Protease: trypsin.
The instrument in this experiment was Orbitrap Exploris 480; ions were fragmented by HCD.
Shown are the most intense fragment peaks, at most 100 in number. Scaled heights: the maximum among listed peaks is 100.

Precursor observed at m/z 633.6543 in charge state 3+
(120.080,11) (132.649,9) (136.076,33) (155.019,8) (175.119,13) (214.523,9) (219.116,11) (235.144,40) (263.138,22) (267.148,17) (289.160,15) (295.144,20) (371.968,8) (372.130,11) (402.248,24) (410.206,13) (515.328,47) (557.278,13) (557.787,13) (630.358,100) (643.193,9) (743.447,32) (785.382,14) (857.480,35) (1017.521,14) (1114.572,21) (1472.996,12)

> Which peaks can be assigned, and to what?
175.12 y(1) +R; 289.16 y(2) +N; 402.25 y(3) +I; 515.33 y(4) +L; 630.36 y(5) +D; 743.45 y(6) +L; 857.48 y(7) +N; 1017.52 y(8) +C(+57.02); 1114.57 y(9) +P; 557.79 y(9)(2+); 263.14 b(2) +YV; 410.21 b(3) +F; 557.28 b(4) +F; 785.38 b(6) +LD; 235.14 a(2); 267.15 internal-FF-CO; 295.14 internal-FF; 372.13 internal-PC(+57.02)N; 120.08 imm F; 136.08 imm Y

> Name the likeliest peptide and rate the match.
{"YVFFLDPC(+57.02)NLDLINR": "99%"}

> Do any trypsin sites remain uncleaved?
No, none.

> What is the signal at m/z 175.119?
At m/z 175.119 the ion is y(1), which denotes the last residue (R), charge 1+.